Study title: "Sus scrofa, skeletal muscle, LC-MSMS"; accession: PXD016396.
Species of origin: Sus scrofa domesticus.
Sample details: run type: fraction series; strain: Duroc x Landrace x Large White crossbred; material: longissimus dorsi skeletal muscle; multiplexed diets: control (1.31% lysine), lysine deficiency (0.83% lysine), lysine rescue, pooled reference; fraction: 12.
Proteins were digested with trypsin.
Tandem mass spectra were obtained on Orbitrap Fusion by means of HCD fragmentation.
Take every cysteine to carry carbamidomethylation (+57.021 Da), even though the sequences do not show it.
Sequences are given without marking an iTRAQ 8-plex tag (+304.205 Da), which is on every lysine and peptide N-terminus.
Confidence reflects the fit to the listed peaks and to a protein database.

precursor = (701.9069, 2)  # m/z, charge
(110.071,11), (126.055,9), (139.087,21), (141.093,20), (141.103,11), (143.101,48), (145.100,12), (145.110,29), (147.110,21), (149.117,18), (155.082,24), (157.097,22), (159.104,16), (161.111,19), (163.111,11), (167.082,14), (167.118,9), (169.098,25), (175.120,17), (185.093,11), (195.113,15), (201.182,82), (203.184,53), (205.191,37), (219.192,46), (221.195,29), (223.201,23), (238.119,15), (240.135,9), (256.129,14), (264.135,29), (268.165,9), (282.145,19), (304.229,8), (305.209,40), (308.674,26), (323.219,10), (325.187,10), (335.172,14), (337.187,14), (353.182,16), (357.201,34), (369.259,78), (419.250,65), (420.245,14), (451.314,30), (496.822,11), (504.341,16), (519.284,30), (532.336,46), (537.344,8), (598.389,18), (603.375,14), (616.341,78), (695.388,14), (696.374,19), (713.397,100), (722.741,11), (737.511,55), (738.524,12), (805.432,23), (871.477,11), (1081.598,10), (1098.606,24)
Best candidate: NIASDFK
Estimated probability: 0.95
Other candidates: none
Elemental formula: C49[13C]14H103N15[15N]2O18
Mass error: -6.0 ppm
Backbone bonds with an ion: 5 of 6
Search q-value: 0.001
Observed mass: 1401.799 Da
Peak assignments:
- 305.209: tag ion
- 419.250: b(1)
- 451.314: y(1)
- 504.341: a(2)
- 532.336: b(2)
- 598.389: y(2)
- 603.375: b(3)
- 696.374: y(3)-NH3
- 805.432: b(5)
- 871.477: y(5)